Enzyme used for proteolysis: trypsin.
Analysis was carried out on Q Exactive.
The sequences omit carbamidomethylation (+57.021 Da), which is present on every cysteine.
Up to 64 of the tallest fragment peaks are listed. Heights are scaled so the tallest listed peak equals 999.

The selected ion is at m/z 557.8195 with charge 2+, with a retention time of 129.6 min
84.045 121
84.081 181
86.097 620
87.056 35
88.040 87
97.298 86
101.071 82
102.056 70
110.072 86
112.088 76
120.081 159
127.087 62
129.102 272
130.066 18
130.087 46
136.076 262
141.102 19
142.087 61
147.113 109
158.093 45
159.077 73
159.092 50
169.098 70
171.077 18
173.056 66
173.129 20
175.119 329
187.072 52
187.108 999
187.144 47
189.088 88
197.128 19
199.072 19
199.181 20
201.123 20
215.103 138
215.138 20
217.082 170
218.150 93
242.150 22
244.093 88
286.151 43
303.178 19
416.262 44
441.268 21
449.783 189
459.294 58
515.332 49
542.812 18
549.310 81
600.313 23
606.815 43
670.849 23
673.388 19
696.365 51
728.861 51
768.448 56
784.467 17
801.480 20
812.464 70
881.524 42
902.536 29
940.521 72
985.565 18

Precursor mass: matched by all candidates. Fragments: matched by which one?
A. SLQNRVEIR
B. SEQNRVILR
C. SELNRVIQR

(C)
Count the b and y ions that match: 3 for A, 4 for B and 9 for C.

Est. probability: 99%
Identified fragments: 84.045: imm(E-H2O); 86.097: imm(L/I); 87.056: imm(N); 101.071: imm(Q); 102.056: imm(E); 112.088: imm(R-NH3); 158.093: y1-NH3; 175.119: y1; 189.088: a2; 199.072: b2-H2O; 217.082: b2; 286.151: y2-NH3; 303.178: y2; 416.262: y3; 441.268: y7-NH3++; 449.783: y7++; 515.332: y4; 549.310: p-NH3++; 600.313: b5; 768.448: y6-NH3; 784.467: a7; 812.464: b7; 881.524: y7-NH3; 940.521: b8